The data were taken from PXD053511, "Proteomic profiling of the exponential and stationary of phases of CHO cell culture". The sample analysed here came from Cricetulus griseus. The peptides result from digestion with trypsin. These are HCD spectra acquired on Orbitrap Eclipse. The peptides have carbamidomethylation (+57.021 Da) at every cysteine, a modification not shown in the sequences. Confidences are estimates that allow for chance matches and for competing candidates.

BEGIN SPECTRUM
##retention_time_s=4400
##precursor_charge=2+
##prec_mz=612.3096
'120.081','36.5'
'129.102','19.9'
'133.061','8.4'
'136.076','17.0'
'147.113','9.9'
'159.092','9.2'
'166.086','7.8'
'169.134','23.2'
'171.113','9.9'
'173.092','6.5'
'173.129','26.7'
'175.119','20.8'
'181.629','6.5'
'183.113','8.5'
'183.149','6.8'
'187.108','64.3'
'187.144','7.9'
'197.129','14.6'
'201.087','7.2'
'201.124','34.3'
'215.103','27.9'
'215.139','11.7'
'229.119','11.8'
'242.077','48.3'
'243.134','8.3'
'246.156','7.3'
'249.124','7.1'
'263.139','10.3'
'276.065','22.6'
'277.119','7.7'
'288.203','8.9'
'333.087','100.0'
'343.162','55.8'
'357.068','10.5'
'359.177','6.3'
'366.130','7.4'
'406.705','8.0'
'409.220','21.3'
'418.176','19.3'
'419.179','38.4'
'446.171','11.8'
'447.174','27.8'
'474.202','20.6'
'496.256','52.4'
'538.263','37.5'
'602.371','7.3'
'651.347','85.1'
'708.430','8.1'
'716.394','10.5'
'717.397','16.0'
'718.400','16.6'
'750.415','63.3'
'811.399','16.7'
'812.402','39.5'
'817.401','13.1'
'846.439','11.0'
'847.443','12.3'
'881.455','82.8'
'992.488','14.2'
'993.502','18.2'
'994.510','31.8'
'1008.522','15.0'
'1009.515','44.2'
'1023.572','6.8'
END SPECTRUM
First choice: DVQMVLEYAR
Estimated confidence: high, 99%
Modified residues: none; Theoretical neutral mass: 1222.6016 Da; Error: +2.5 ppm; Explained intensity: 44%; Order not shown by the fragments: D1-V2
Assignments: 651.35 y5; 881.46 y7; 187.11 a2; 750.42 y6; 343.16 b3; 496.26 y8-18^2; 1009.52 y8; 538.26 y4; 215.10 b2; 409.22 y3; 175.12 y1; 474.20 b4; 136.08 immonium Y; 992.49 y8-17; 215.14 internal LE-28; 243.13 internal LE; 246.16 y2; 359.18 internal VQM